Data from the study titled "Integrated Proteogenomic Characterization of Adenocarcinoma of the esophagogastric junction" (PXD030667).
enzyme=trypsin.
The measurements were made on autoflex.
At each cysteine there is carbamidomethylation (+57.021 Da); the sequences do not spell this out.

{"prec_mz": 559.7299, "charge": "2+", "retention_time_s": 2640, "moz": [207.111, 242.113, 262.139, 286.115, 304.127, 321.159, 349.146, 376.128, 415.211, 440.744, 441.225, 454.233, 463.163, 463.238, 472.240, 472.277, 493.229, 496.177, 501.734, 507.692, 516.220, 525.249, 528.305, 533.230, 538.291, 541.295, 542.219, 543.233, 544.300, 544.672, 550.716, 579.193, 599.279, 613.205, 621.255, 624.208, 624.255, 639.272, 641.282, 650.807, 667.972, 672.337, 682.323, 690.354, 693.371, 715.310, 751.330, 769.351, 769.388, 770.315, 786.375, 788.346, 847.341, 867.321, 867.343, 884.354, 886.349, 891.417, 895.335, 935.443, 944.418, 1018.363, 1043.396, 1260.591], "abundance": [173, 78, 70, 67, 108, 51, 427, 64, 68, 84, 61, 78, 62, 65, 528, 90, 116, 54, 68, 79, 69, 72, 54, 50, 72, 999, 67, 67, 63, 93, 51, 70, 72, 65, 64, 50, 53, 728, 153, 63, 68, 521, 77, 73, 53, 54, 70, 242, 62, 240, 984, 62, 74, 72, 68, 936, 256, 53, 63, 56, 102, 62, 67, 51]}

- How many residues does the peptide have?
  A total of 9 residues.

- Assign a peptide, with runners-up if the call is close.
  SFNMPS(ph)LDK (prob. 0.99)

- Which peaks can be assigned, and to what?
  a2: 207.111
y2: 262.139
a3: 321.159
b3: 349.146
b4-NH3: 463.163
y8++: 516.220
y5-H3PO4: 541.295
y4: 542.219
y5-H2O: 621.255
y5: 639.272
y6-H3PO4: 672.337
y6: 770.315
y7-H3PO4: 786.375
y7-NH3: 867.321
y7: 884.354

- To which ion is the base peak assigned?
  Ion: y5-H3PO4. m/z: 541.295. Corresponds to the last 5 residues (PSLDK), charge 1+ after loss of phosphoric acid.

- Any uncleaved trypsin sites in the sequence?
  Count: 0.

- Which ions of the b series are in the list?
  b3.